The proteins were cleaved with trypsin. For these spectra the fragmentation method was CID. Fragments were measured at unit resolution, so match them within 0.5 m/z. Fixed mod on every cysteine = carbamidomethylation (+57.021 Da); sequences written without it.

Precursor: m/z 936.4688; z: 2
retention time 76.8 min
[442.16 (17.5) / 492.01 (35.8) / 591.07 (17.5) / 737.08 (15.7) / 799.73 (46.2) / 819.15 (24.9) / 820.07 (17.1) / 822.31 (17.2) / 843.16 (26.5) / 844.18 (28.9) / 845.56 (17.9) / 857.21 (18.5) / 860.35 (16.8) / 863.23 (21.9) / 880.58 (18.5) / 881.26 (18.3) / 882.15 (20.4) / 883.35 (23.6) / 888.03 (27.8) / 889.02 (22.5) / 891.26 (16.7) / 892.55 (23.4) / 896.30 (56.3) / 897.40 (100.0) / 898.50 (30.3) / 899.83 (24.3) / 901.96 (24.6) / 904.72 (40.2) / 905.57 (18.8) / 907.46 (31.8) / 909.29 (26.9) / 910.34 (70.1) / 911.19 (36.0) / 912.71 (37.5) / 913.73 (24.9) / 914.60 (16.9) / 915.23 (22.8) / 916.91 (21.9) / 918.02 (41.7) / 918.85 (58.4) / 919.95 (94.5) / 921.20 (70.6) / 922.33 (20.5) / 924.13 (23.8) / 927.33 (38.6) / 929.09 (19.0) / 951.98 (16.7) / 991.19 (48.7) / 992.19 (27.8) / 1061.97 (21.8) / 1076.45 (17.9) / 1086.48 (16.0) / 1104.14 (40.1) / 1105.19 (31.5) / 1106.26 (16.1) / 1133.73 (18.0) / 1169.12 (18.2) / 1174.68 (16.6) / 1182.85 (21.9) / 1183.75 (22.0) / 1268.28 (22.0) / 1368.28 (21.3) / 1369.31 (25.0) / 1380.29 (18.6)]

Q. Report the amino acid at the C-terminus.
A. Lysine, K.

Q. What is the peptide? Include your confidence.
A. GEFGITYLATDLVTDEK [99%]

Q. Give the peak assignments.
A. y4 at 492.01, y5 at 591.07, y7 at 819.15, y15 2+ at 843.16, b8-H2O at 863.23, b8 at 881.26, precursor-H2O 2+ at 927.33, y9 at 991.19, y9 iso1 at 992.19, y10 at 1104.14, y10 iso1 at 1105.19, y12 at 1368.28, b13 at 1380.29

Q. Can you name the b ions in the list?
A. b8 and b13.